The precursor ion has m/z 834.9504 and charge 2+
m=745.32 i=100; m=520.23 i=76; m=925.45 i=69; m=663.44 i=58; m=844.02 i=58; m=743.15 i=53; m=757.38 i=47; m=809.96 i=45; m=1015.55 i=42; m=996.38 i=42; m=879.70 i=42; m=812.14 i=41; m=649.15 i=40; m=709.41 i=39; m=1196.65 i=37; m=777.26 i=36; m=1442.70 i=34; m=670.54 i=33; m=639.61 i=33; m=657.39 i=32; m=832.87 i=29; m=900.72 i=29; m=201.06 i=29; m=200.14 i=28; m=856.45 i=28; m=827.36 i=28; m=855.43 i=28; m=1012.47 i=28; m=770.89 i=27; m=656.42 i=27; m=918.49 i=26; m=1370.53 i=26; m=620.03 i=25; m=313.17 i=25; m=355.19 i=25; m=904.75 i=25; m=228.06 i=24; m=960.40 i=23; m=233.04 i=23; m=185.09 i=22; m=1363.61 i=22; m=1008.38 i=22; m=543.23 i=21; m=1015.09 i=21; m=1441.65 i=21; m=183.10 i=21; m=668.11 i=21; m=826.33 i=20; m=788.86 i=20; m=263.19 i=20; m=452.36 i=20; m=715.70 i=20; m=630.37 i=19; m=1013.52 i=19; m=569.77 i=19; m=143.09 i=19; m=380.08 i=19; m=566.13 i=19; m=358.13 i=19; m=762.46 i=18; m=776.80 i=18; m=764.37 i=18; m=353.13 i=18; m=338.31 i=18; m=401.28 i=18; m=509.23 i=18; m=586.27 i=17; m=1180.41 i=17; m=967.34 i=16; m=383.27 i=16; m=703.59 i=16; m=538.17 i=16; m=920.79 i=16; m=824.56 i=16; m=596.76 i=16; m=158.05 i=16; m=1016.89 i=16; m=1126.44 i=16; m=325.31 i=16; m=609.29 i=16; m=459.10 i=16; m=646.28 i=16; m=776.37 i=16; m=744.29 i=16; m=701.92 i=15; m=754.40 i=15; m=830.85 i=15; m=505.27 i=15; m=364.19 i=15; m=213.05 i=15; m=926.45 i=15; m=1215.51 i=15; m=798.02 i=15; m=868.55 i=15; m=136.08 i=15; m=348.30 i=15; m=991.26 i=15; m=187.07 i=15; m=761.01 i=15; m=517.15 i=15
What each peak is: 543.23 -> y5, 656.42 -> y6, 925.45 -> y9, 1012.47 -> y10, 1370.53 -> y14, 1441.65 -> y15, 770.89 -> y16++, 228.06 -> b2, 657.39 -> b7, 1126.44 -> b12, 158.05 -> y1-NH3, 754.40 -> y7-NH3, 383.27 -> b4-NH3, 1363.61 -> b15-H2O, 200.14 -> a2, 926.45 -> y9 isotope
Best hit: QVATGSLSPGDIASPLR
Confidence in the match: speculative, 35%
Lower-ranked matches: something unlisted (fair, 65%)
Neutral mass: 1667.886 Da

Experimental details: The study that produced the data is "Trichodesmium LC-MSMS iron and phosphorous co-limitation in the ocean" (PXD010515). Taxonomy: Trichodesmium erythraeum IMS101. The sample: strain: IMS101. enzyme=trypsin. The mass spectrometer used for acquisition was Orbitrap Fusion. Fragment tolerance: 0.5 m/z.